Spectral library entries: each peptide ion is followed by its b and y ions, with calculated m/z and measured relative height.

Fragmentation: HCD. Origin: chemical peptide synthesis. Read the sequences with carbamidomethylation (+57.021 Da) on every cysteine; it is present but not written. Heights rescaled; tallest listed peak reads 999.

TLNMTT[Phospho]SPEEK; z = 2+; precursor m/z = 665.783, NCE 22
[147.113,120][y1] [215.139,579][b2] [276.155,120][y2] [329.182,300][b3]
[405.198,40][y3] [460.222,90][b4] [502.251,430][y4] [558.718,949][y9(2+)]
[589.283,330][y5] [615.260,120][y10(2+)] [742.284,70][b6] [871.344,190][y7]
[1002.385,260][y8] [1116.428,999][y9]

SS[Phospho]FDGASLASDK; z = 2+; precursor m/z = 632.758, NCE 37
[147.113,539][y1] [262.140,300][y2] [349.172,729][y3] [402.106,50][b3]
[420.209,699][y4] [533.293,230][y5] [620.325,480][y6] [691.362,170][y7]
[748.384,739][y8] [863.411,999][y9] [1010.479,120][y10]

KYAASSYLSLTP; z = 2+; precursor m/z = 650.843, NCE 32
[116.071,999][y1] [217.118,370][y2] [292.166,20][b2] [363.203,40][b3]
[442.729,20][b8(2+)] [486.245,50][b9(2+)] [521.272,20][b5] [593.311,120][b11(2+)]
[608.304,40][b6] [771.367,150][b7] [884.451,140][b8] [971.483,220][b9]
[1084.567,130][b10] [1185.615,120][b11]